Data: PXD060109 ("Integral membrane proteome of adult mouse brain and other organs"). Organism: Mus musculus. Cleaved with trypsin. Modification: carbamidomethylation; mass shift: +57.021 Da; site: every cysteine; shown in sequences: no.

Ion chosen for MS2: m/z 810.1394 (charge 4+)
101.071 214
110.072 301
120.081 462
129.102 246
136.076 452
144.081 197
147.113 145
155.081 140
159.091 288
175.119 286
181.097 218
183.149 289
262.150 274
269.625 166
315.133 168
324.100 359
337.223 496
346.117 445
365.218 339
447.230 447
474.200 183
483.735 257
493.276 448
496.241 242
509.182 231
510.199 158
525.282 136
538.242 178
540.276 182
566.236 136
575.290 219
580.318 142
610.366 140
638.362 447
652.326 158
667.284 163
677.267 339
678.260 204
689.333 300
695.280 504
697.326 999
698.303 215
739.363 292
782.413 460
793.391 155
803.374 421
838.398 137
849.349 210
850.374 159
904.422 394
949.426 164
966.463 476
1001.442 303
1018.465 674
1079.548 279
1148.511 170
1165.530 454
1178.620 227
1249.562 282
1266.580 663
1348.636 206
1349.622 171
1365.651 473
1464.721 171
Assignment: YCGQSVPGPIQSGSNQLVVTFNTNNQGQSR (prob. 0.99)
Modified residues: only the fixed ones
Molecular formula: C135H213N43O48S
Explained intensity: 54%
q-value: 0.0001
Protein's organism: Mus musculus
Precursor neutral mass: 3236.528 Da
Peaks accounted for: {"101.071": "imm(Q)", "120.081": "imm(F)", "136.076": "imm(Y)", "155.081": "internal-PG", "175.119": "y1", "262.150": "y2", "324.100": "b2", "346.117": "internal-CGQ", "365.218": "internal-PGPI", "447.230": "y4", "493.276": "internal-PGPIQ", "509.182": "b4", "575.290": "y5", "667.284": "a6", "677.267": "b6-H2O", "678.260": "b6-NH3", "689.333": "y6", "695.280": "b6", "803.374": "y7", "849.349": "b8", "904.422": "y8", "1001.442": "y9-NH3", "1018.465": "y9", "1148.511": "y10-NH3", "1165.530": "y10", "1249.562": "y11-NH3", "1266.580": "y11", "1348.636": "y12-NH3", "1365.651": "y12", "1464.721": "y13"}